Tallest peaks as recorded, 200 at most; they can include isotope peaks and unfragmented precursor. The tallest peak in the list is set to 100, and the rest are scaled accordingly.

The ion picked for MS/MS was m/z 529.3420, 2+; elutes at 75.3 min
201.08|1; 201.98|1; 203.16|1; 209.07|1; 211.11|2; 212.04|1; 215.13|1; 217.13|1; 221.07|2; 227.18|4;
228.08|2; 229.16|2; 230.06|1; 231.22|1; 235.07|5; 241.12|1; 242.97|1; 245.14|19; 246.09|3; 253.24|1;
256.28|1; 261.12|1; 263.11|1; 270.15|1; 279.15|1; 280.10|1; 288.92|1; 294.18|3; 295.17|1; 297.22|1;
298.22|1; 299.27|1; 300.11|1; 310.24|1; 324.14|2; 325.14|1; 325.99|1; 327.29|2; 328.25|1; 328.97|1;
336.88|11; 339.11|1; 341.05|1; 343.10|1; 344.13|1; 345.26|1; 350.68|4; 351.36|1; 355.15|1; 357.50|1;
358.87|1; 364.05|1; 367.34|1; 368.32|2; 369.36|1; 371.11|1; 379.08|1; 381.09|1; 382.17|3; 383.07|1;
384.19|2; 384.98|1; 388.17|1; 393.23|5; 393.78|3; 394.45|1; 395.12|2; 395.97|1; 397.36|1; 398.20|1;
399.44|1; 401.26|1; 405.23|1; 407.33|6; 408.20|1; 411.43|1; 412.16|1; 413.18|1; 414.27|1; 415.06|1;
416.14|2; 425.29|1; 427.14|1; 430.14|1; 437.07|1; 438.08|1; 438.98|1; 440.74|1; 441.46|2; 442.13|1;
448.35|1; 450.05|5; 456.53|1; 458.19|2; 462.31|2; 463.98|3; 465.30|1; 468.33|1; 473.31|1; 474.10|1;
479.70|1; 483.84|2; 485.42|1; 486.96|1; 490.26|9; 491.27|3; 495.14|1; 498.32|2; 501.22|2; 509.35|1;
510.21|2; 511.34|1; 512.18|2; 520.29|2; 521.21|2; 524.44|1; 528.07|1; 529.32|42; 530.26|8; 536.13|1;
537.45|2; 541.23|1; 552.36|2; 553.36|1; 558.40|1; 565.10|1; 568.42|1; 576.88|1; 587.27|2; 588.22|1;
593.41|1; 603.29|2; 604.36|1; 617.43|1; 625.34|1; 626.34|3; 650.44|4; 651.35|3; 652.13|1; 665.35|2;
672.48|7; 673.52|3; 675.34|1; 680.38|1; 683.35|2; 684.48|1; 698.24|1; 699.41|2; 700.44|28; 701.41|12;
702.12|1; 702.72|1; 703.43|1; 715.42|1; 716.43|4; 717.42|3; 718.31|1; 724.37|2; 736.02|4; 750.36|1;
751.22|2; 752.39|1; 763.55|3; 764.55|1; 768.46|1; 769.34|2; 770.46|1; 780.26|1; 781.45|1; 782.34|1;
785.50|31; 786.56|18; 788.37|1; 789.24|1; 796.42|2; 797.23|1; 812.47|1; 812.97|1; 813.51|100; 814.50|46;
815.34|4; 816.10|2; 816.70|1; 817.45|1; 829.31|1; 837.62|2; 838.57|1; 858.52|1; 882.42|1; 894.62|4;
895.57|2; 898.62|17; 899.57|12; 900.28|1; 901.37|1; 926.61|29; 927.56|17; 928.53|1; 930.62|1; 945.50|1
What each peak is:
b(7)	813.51
b(7) isotope	814.50
a(7)	785.50
b(8)	926.61
b(6)	700.44
y(2)	245.14
b(8) isotope	927.56
a(8)	898.62
b(6) isotope	701.41
b(4)	490.26
y(8)	894.62
y(2)-18	227.18
b(4) isotope	491.27
b(6)-17	683.35
y(8) isotope	895.57
y(7)	837.62
y(7) isotope	838.57
b(6)-17 isotope	684.48
Assignment: YGLRPILLL
Posterior probability: 99%
Also possible: n/a
Modified residues: none | Formula: C52H88N12O11 | Theoretical neutral mass: 1056.6696 Da | Mass error: -0.1 ppm | Bond coverage: 6 of 8 | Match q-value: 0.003 | Neutral mass: 1056.669 Da

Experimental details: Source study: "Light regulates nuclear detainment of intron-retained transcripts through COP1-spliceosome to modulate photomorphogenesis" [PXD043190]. Sample organism: Arabidopsis thaliana. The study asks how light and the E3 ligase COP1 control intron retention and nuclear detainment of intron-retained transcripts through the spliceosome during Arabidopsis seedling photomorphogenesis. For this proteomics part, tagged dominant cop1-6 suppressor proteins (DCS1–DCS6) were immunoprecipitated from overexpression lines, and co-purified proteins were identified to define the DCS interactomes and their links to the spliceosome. Conditions of this sample: genotype: DCS5 overexpression (YFP tag); treatment: immunoprecipitation bait DCS5 (YFP tag). The digest was prepared with trypsin. Acquisition: HCD on Orbitrap Fusion. Fragment tolerance: 0.5 m/z.